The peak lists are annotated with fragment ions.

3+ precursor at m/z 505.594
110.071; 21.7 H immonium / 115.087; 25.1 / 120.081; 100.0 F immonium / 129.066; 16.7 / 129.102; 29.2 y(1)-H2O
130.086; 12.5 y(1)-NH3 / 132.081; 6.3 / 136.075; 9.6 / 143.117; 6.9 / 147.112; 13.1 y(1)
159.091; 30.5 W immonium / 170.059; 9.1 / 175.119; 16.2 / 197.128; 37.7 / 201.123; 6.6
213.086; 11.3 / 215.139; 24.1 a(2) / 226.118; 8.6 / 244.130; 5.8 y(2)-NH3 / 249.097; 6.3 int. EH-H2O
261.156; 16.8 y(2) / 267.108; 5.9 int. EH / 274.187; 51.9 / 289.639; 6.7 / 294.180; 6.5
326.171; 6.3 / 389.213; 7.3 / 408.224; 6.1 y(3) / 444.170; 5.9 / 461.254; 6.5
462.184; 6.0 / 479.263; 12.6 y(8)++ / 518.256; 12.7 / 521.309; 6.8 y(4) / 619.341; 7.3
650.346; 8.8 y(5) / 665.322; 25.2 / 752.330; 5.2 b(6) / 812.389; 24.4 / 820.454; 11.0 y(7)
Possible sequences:
#1 EIWEHGIELFNK	99%
Modifications: none
Calculated mass: 1513.7565 Da
Explained intensity: 50%
Residues whose order the peaks leave open: E1-E4

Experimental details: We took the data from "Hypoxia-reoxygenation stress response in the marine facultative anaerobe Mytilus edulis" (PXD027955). Sampled organism(s): Mytilus edulis. Conditions of this sample: material: digestive gland mitochondria; extract: phosphoprotein enrichment; treatment: normoxic control. The proteins underwent trypsin digestion. Note that the instrument was Q Exactive.